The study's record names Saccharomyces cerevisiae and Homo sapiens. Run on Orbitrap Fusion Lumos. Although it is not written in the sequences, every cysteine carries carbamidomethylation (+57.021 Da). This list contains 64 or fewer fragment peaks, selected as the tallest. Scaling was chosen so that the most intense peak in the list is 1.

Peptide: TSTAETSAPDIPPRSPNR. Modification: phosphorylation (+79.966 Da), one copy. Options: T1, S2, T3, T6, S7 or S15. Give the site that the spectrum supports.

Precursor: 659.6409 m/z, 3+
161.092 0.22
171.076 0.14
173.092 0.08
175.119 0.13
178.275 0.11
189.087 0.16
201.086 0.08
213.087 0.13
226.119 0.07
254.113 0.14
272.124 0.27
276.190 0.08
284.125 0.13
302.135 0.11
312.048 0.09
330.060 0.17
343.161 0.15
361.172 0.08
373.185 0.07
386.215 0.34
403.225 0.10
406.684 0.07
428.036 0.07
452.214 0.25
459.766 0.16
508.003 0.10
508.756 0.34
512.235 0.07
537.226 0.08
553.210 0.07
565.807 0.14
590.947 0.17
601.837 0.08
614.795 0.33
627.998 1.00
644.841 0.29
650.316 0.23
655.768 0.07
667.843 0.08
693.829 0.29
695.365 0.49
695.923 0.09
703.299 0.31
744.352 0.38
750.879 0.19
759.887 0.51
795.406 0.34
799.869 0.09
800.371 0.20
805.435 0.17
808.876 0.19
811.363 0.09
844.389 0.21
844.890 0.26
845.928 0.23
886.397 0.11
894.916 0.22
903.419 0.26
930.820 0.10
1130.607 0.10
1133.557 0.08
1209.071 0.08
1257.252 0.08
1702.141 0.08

The site turns out to be S15: TSTAETSAPDIPPRS[Phospho]PNR. Ion(s) y(8)²⁺ at 508.756, y(10)²⁺ at 614.795 and y(7) at 903.419: match for S15, no match for S7. S15, not T6, is consistent with y(8)²⁺ at 508.756, y(10)²⁺ at 614.795 and y(12)²⁺ at 693.829. It is S15, and not T3, that fits y(8)²⁺ at 508.756, y(10)²⁺ at 614.795 and y(12)²⁺ at 693.829.

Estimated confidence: 99%
Matched peaks: a(2) (161.092) | b(2)-H2O (171.076) | int(TA) (173.092) | y(1) (175.119) | b(2) (189.087) | int(AE) (201.086) | int(PD) (213.087) | b(3)-H2O (272.124) | int(APD) (284.125) | int(TAE) (302.135) | b(4)-H2O (343.161) | b(4) (361.172) | y(3) (386.215) | y(7)-H3PO4²⁺ (403.225) | y(7)²⁺ (452.214) | y(8)-H3PO4²⁺ (459.766) | y(8)²⁺ (508.756) | y(4) (553.210) | y(10)-H3PO4²⁺ (565.807) | y(10)²⁺ (614.795) | y(12)-H3PO4²⁺ (644.841) | y(11)²⁺ (650.316) | y(12)²⁺ (693.829) | y(13)-H3PO4²⁺ (695.365) | y(13)²⁺ (744.352) | y(14)-H3PO4²⁺ (759.887) | y(15)-H3PO4²⁺ (795.406) | y(14)-H2O²⁺ (799.869) | y(7)-H3PO4 (805.435) | y(14)²⁺ (808.876) | y(15)²⁺ (844.389) | y(15)²⁺ iso1 (844.890) | y(16)-H3PO4²⁺ (845.928) | y(7)-NH3 (886.397) | y(16)²⁺ (894.916) | y(7) (903.419) | y(10)-H3PO4 (1130.607)